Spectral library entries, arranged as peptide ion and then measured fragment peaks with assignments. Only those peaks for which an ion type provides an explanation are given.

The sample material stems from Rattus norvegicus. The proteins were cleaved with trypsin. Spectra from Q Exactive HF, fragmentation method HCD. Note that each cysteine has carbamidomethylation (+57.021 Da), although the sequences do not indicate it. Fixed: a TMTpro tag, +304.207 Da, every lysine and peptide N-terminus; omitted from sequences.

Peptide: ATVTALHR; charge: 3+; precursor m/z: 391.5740
145.097 203 TA-CO internal
156.593 73 y(2)++
157.108 48 y(1)-H2O
158.093 129 y(1)-NH3
173.092 68 TA internal
175.119 742 y(1)
213.134 46 y(3)++
223.155 52 LH-CO internal
248.653 48 y(4)++
251.150 127 LH internal
294.167 53 y(2)-H2O
295.151 254 y(2)-NH3
305.214 215 cleaved tag
312.178 316 y(2)
322.187 51 ALH internal
348.257 245 a(1)
376.251 925 b(1)
408.236 64 y(3)-NH3
423.236 41 TALH internal
425.262 373 y(3)
449.304 146 a(2)
459.289 376 b(2)-H2O
477.299 999 b(2)
479.272 56 y(4)-NH3
496.299 410 y(4)
548.373 92 a(3)
558.357 65 b(3)-H2O
576.368 144 b(3)
579.336 33 y(5)-H2O
580.319 49 y(5)-NH3
597.347 444 y(5)
659.405 80 b(4)-H2O
677.415 42 b(4)
696.415 40 y(6)
Certainty: almost certain